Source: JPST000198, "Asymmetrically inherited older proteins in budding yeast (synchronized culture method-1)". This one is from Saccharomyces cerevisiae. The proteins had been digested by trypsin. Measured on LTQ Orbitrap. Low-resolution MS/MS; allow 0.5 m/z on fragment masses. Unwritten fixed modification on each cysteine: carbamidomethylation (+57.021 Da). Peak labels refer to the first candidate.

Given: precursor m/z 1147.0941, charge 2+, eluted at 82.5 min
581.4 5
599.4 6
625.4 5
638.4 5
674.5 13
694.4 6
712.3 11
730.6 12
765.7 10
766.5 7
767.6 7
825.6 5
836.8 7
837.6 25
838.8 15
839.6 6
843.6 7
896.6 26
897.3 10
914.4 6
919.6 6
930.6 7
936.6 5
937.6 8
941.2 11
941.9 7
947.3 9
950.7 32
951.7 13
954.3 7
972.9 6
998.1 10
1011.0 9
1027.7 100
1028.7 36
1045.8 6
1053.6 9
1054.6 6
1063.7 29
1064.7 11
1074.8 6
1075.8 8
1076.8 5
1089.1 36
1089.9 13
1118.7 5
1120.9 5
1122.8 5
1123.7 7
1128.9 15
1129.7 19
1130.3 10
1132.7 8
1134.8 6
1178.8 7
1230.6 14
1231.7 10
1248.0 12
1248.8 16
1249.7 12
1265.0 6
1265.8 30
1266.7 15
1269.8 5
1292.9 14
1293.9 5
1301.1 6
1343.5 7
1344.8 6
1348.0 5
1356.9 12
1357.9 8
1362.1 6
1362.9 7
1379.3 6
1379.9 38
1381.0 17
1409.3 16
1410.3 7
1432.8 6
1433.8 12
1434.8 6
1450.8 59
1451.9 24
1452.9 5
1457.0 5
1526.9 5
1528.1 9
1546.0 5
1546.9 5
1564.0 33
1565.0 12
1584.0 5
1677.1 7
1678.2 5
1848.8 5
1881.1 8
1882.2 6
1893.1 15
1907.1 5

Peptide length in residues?
It has 21 residues.

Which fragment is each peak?
  674.5 y6
  837.6 y7 +Y
  950.7 y8 +L
  1063.7 y9 +I
  1178.8 y10 +D
  1292.9 y11 +N
  1379.9 y12 +S
  1450.8 y13 +A
  1564.0 y14 +I
  1677.1 y15 +I
  1907.1 y17 +DD
  954.3 y17^2
  1011.0 y18^2 +I
  730.6 b7
  843.6 b8 +I
  914.4 b9 +A
  1230.6 b12 +SND
  1457.0 b14 +IL
  1362.9 y12-17
  1432.8 y13-18
  1433.8 y13-17
  1546.0 y14-18
  599.4 b6-18
  712.3 b7-18
  825.6 b8-18
  896.6 b9-18 or y16^2
  838.8 y7 M+1
  951.7 y8 M+1
  1064.7 y9 M+1
  1231.7 b12 M+1
  1293.9 y11 M+1
  1381.0 y12 M+1
  1434.8 y13-17 M+1
  1451.9 y13 M+1
  1565.0 y14 M+1
  1678.2 y15 M+1

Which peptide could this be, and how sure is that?
SSVIDDIIASNDILYNDKLGK [confident, 99%]

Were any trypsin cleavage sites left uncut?
The sequence shows 1: after K18.

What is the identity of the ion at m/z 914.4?
Identity of m/z 914.4: b9 - the first 9 residues (SSVIDDIIA), charge 1+.